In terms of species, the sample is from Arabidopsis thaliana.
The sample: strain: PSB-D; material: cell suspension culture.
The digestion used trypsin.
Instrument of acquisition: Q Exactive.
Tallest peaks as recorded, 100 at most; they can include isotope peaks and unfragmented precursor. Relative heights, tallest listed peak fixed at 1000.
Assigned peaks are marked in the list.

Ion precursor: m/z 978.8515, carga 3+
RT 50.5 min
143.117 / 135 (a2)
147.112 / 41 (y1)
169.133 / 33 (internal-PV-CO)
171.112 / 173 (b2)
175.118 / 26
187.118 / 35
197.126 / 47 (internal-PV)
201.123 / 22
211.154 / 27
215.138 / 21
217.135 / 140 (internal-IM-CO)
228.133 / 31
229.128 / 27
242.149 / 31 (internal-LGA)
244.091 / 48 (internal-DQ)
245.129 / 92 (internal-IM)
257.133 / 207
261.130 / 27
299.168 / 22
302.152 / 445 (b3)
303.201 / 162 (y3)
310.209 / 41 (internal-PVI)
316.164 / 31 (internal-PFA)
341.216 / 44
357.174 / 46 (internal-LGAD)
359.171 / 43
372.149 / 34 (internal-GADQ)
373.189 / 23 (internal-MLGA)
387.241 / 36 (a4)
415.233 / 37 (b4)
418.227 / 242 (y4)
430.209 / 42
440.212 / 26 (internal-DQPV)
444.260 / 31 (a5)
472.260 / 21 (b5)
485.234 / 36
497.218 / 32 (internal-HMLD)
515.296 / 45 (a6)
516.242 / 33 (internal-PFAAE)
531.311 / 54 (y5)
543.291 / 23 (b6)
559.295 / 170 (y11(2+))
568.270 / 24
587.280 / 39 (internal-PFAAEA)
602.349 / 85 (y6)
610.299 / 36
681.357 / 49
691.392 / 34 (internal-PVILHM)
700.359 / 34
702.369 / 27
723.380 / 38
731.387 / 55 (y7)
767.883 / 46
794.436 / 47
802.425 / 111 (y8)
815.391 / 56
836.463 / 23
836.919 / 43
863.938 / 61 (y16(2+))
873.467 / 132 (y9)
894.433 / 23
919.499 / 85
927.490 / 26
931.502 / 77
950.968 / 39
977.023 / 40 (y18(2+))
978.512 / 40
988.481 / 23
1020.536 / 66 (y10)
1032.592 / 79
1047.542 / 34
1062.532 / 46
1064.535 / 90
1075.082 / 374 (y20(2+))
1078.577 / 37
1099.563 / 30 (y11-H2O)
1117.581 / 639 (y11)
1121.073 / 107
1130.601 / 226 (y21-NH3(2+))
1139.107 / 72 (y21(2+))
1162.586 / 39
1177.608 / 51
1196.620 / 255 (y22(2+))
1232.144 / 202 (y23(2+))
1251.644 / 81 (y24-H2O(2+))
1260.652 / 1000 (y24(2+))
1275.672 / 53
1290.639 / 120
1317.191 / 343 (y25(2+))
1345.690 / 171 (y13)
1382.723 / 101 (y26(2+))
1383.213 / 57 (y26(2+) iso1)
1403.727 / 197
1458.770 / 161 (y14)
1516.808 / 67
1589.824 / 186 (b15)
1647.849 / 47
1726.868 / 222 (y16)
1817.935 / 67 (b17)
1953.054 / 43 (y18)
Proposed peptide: GIMLGADQPVILHMLDIPFAAEALN[Deamidated]GVK, almost certain, 99%
Modified residues: deamidation on N25
Backbone bonds with an ion: 21 of 27
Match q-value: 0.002
Measured neutral mass: 2933.533 Da
Order taken from the database: G1-I2, P9-V10, H13-M14, D16-I17, G26-V27